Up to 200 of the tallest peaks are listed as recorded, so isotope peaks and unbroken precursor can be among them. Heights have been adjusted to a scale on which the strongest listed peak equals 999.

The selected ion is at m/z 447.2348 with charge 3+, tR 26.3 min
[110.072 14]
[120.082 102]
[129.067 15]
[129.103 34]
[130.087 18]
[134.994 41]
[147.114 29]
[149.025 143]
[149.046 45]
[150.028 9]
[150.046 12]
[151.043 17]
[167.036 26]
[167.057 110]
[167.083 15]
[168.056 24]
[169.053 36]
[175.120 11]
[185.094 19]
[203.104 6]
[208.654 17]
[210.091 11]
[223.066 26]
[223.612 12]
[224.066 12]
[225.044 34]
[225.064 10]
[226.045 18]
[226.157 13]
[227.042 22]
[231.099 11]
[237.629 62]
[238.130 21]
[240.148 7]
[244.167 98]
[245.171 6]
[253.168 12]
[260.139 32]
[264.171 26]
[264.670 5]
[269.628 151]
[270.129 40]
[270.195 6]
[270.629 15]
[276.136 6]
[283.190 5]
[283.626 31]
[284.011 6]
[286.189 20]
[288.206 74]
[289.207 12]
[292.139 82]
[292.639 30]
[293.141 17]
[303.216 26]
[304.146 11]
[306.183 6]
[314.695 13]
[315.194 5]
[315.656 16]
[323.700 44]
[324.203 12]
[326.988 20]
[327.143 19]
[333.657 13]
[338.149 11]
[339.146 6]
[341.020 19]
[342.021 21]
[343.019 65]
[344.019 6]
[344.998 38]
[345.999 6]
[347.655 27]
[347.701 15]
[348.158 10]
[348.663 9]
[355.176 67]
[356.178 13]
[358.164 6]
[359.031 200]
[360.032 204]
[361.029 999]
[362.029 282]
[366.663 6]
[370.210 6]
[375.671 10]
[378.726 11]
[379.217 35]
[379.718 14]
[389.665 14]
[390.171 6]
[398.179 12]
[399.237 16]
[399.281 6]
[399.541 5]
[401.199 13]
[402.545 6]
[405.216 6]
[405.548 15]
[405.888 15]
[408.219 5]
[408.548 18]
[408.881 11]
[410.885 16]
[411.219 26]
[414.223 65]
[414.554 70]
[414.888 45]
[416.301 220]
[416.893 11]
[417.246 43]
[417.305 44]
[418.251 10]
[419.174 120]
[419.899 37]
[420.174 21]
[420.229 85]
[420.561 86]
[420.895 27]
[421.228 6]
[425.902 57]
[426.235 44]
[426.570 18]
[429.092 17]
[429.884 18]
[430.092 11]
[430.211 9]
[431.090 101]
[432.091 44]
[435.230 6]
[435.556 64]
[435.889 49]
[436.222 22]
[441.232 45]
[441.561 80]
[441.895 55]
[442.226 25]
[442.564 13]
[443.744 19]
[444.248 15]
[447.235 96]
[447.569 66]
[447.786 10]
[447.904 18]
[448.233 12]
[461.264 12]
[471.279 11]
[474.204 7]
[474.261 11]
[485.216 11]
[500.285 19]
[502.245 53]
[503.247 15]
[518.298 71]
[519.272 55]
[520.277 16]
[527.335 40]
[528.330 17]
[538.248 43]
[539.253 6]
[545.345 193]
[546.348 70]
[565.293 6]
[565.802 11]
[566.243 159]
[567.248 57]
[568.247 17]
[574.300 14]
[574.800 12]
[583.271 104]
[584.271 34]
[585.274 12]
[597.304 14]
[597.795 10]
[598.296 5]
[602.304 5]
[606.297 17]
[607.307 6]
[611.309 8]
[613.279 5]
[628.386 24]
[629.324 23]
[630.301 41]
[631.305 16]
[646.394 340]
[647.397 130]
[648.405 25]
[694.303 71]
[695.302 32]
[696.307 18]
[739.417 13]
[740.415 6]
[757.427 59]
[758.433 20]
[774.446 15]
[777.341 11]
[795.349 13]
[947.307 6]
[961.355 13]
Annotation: y5 646.394 | y3 416.301 | y4 545.345 | b4 566.243 | y5 isotope 647.397 | b3 419.174 | imm F 120.082 | p+++ 447.235 | p-NH3+++ 441.561 | b5 694.303 | y4 isotope 546.348 | b3-CH4SO 355.176 | p+++ isotope 447.569 | y6-NH3 757.427 | p-CH4SO+++ 425.902 | b4 isotope 567.248 | p-NH3+++ isotope 441.895 | b4-CH4SO 502.245 | p-H2O+++ 441.232 | y3 isotope 417.305 | p-CH4SO+++ isotope 426.235 | y5++ 323.700 | a4 538.248 | b5-CH4SO 630.301 | y4-H2O 527.335 | y6-NH3++ 379.217 | y1-H2O 129.103 | b5 isotope 695.302 | b4++ 283.626 | y1 147.114 | b5++ 347.655 | y2 303.216 | y4-H2O++ 264.171 | p-NH3+++ 2nd isotope 442.226 | y5 2nd isotope 648.405 | y5-H2O 628.386 | b3 isotope 420.174 | y6-NH3 isotope 758.433 | y2-NH3 286.189 | internal-TELR 500.285 | p+++ 2nd isotope 447.904 | y1-NH3 130.087 | p-CH4SO+++ 2nd isotope 426.570 | b5 2nd isotope 696.307 | b4 2nd isotope 568.247 | y3++ 208.654 | b5-CH4SO isotope 631.305 | internal-ELR 399.237 | y6 774.446 | b4-CH4SO isotope 503.247 | b6-NH3++ 389.665 | y6-NH3++ isotope 379.718 | b3-CH4SO isotope 356.178 | p-NH3+++ 3rd isotope 442.564 | y5-H2O++ 314.695 | b6 795.349 | y7++ 461.264 | y5++ isotope 324.203 | b6++ 398.179 | y6-H2O++ 378.726 | b6-H2O 777.341 | b3++ 210.091 | b2 304.146 | b5++ isotope 348.158 | b2-CH4SO 240.148 | a4 isotope 539.253 | b6-NH3++ isotope 390.171 | b5-NH3++ 339.146 | y4-H2O++ isotope 264.670 | y5-H2O++ isotope 315.194
Candidate sequences:
1) M(ox)RDFQTELRK [0.99]
Intensity explained: 38%; Bonds covered: 8 of 9; Protein match: Ubiquitin-associated domain-containing protein 1 (UBAC1, Q9BSL1); Location: 145-154; Measured neutral mass: 1338.683 Da; Order taken from the database: M1-R2

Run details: Sampled organism(s): Homo sapiens. Fragmented using HCD.